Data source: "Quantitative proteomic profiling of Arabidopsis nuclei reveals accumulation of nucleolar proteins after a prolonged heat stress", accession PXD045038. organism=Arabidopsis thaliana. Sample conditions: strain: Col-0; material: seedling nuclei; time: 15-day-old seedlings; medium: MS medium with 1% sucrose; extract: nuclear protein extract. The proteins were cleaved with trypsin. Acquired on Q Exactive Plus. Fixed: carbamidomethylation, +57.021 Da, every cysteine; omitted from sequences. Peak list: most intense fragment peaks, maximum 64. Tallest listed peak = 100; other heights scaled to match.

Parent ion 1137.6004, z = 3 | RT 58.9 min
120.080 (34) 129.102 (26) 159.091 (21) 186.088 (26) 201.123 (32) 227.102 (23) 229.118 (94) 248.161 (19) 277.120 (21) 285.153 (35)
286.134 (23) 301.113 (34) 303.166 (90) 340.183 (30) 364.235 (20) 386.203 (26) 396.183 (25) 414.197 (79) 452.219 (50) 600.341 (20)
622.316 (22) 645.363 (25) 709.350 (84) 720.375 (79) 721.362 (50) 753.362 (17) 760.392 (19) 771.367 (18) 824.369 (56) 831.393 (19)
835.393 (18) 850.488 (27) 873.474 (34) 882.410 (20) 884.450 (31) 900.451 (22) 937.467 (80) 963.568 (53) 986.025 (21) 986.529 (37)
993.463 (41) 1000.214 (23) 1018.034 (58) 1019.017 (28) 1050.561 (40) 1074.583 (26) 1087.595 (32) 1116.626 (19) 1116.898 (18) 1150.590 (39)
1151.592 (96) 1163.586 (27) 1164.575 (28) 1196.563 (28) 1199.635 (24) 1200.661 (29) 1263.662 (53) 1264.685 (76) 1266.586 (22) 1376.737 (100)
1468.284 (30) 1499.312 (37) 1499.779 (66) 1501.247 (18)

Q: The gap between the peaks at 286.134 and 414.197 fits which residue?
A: A gap of 128.063 fits glutamine (Q), residue mass 128.059.

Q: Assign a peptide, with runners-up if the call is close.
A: LDGQPELFIHIIPDKTNNTLTIIDSGIGM(ox)TK
Reliability: confident, 99%
Runners-up: nothing close

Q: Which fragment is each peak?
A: 120.080 imm(F); 129.102 y1-H2O; 186.088 int. GQ; 201.123 a2; 227.102 int. PE; 229.118 b2; 248.161 y2; 286.134 b3; 301.113 int. DGQ; 364.235 int. IHI; 386.203 a4; 396.183 b4-H2O; 414.197 b4; 452.219 y4; 600.341 int. PELFI; 622.316 y6; 709.350 y7; 824.369 y8; 900.451 b8; 937.467 y9; 986.025 y19-CH4SO++; 986.529 y19-CH4SO++ isotope; 1018.034 y19++; 1050.561 y10; 1074.583 y20++; 1087.595 y11-CH4SO; 1150.590 b10; 1151.592 y11; 1199.635 y22++; 1263.662 b11; 1264.685 y12; 1376.737 b12; 1499.312 y27++; 1499.779 b28-H2O++

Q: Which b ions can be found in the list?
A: b2, b3, b4, b8, b10, b11 and b12.